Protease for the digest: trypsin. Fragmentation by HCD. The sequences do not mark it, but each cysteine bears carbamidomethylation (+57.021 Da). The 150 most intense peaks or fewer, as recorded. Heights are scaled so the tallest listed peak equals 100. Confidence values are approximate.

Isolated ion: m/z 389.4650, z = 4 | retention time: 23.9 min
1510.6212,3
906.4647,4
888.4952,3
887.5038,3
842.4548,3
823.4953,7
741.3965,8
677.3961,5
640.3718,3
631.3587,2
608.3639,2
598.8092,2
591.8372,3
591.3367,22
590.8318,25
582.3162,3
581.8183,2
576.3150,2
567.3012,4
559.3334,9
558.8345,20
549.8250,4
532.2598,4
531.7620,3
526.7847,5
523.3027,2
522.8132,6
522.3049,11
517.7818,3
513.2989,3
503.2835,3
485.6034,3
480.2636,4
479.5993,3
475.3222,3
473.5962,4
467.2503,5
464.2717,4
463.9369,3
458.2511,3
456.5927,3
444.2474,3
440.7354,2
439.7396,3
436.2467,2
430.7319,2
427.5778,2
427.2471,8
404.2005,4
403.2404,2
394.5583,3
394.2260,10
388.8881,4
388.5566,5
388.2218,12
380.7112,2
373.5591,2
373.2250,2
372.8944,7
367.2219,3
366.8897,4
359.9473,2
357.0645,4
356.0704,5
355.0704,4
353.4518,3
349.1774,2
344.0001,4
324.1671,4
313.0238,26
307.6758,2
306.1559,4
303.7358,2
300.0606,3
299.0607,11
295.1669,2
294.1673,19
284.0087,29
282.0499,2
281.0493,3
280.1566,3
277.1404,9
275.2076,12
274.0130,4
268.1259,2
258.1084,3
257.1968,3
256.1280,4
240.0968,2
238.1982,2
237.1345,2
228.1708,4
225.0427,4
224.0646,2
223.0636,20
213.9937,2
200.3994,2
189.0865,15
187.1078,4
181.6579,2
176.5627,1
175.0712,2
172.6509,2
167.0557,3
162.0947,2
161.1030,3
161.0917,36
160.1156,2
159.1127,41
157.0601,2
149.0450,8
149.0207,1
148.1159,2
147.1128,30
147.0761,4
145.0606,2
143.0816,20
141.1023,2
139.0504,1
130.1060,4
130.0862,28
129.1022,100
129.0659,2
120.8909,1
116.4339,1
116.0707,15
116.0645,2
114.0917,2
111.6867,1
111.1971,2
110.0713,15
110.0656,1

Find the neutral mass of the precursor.
Multiplying (m/z − 1.00728) by 4 gives a neutral mass of 1553.831 Da.

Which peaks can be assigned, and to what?
147.1128 [y1 +K] | 275.2076 [y2 +K] | 475.3222 [y4 +TV] | 159.1127 [y4^3+] | 887.5038 [y8] | 444.2474 [y8^2+] | 522.3049 [y9^2+ +R] | 590.8318 [y10^2+ +H] | 394.2260 [y10^3+] | 640.3718 [y11^2+ +V] | 427.2471 [y11^3+] | 189.0865 [b2 +TS] | 467.2503 [b9^2+] | 129.1022 [y1-H2O] | 130.0862 [y1-NH3] | 257.1968 [y2-H2O] | 513.2989 [y9-H2O^2+] | 558.8345 [y10-CH4SO^2+] | 582.3162 [y10-NH3^2+] | 631.3587 [y11-H2O^2+] | 258.1084 [b3-H2O] | 531.7620 [b10-H2O^2+] | 532.2598 [b10-NH3^2+] | 161.0917 [a2] | 306.1559 [internal SVH-H2O] | 324.1671 [internal SVH] | 480.2636 [internal SVHR] | 110.0713 [immonium H] | 130.1060 [y1-H2O M+1] | 148.1159 [y1 M+1] | 162.0947 [a2 M+1] | 394.5583 [y10^3+ M+1] | 427.5778 [y11^3+ M+1] | 559.3334 [y10-CH4SO^2+ M+1] | 591.3367 [y10^2+ M+1] | 591.8372 [y10^2+ M+2]

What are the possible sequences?
TSSVHRPPAM[Oxidation]TVKK
Confidence: confident

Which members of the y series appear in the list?
y1, y2, y4, y8, y9, y10 and y11.